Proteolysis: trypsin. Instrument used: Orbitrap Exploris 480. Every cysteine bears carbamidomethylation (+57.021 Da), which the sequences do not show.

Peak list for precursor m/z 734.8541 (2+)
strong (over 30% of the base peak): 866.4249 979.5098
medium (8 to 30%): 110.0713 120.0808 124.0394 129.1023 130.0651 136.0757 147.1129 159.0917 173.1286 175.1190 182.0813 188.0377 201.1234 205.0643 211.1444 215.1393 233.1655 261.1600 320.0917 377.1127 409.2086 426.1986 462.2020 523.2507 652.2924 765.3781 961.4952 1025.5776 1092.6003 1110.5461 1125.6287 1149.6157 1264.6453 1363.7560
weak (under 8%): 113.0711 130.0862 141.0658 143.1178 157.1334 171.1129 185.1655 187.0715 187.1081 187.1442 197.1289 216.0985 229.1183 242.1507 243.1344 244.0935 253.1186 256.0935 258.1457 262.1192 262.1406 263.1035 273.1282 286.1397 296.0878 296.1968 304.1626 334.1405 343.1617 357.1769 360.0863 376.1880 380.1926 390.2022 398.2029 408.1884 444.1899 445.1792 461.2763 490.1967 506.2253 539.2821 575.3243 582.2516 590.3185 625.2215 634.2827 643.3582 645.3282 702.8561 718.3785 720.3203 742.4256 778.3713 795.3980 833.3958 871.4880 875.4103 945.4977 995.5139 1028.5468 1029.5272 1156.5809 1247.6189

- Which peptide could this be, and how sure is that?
  GM[Oxidation]DGILTLENFDK, firm

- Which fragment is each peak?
  120.0808,F immonium
129.1023,y(1)-H2O+
130.0862,y(1)-NH3+
141.0658,b(2)-CH4SO+
143.1178,GI-CO internal
147.1129,y(1)+
171.1129,GI internal
187.1442,LT-CO internal
197.1289,LT-H2O internal
205.0643,b(2)+
215.1393,LT internal
216.0985,EN-CO internal
243.1344,LE internal
244.0935,EN internal
256.0935,b(3)-CH4SO+
262.1192,NF internal
262.1406,y(2)+
263.1035,FD internal
286.1397,DGI internal
320.0917,b(3)+
357.1769,LEN internal
377.1127,b(4)+
409.2086,y(3)+
426.1986,b(5)-CH4SO+
462.2020,a(5)+
490.1967,b(5)+
506.2253,y(4)-NH3+
523.2507,y(4)+
539.2821,b(6)-CH4SO+
634.2827,y(5)-H2O+
652.2924,y(5)+
702.8561,parent-CH4SO++
765.3781,y(6)+
866.4249,y(7)+
961.4952,y(8)-H2O+
979.5098,y(8)+
1092.6003,y(9)+
1149.6157,y(10)+
1247.6189,y(11)-NH3+
1264.6453,y(11)+

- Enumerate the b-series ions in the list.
  b2, b3, b4 and b5.

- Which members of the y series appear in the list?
  y1, y2, y3, y4, y5, y6, y7, y8, y9, y10 and y11.

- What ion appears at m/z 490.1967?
  Identity of m/z 490.1967: b(5)+ - the first 5 residues (GMDGI), charge 1+.

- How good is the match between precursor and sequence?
  m/z (calc) = 734.8530; error = +1.4 ppm.